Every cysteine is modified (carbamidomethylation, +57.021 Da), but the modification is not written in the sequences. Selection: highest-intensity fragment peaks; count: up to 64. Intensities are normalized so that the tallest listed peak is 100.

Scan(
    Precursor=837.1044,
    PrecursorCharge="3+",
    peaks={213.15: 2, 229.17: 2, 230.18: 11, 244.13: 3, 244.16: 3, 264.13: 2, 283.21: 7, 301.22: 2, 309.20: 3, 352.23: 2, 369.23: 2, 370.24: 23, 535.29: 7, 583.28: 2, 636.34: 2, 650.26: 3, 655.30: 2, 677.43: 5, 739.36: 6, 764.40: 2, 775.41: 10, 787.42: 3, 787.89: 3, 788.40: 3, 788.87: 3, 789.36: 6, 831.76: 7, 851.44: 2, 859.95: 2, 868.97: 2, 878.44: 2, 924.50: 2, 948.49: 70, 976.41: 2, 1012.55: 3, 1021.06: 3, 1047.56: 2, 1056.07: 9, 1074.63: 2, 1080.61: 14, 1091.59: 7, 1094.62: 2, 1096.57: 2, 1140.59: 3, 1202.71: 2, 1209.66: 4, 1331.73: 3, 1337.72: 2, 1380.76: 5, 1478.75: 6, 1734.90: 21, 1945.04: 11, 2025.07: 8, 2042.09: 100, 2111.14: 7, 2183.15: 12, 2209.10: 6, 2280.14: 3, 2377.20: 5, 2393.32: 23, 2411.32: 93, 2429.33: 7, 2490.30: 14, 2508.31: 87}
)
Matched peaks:
| m/z | ion |
|---|---|
| 309.20 | y3 +AGR[Label:13C(6)] |
| 535.29 | y5 +PE |
| 636.34 | y6 +T |
| 764.40 | y7 +Q |
| 851.44 | y8 +S |
| 948.49 | y9 +P |
| 1080.61 | y10 +K[Label:2H(4)] |
| 1209.66 | y11 +E |
| 1337.72 | y12 +Q |
| 1734.90 | y16 |
| 924.50 | y17++ +L |
| 1945.04 | y18 +P |
| 2042.09 | y19 +P |
| 2209.10 | y20 +S[Phospho] |
| 2280.14 | y21 +A |
| 2377.20 | y22 +P |
| 230.18 | b2 +K[Label:2H(4)]P |
| 301.22 | b3 +A |
| 775.41 | b7 |
| 2025.07 | y19-NH3 |
| 1012.55 | y19-H2O++ |
| 2111.14 | y20-H3PO4 |
| 1056.07 | y20-H3PO4++ |
| 1091.59 | y21-H3PO4++ |
| 213.15 | b2-NH3 |
| 283.21 | b3-H2O |
| 370.24 | b4-H3PO4 |
| 677.43 | b7-H3PO4 |
| 1074.63 | b11-H3PO4 |
| 1331.73 | b13-H3PO4 |
Potential peptides: {"K[Label:2H(4)]PAS[Phospho]PPLPATQQEK[Label:2H(4)]PSQTPEAGR[Label:13C(6)]": 0.99}
PTMs: a SILAC label on K1, phosphorylation on S4, a SILAC label on K14 and a heavy SILAC label on R23
Chemical formula: C98[13C]6H164[2H]8N31O38P
Calculated mass: 2508.2921 Da
Matched intensity: 52%
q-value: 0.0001
Source protein: Capping protein-inhibiting regulator of actin dynamics (CRACD, Q6ZU35)
Location: 1039-1061
Organism: Homo sapiens
Observed mass: 2508.291 Da
Order taken from the database: P8-Q11, P19-E20, A21-R23

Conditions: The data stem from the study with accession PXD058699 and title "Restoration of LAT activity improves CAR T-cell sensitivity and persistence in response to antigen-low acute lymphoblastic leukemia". The sample comes from Homo sapiens. Proteins were cut into peptides with trypsin. The data come from Q Exactive HF-X. Note that fragments of known charge are reported as if singly charged.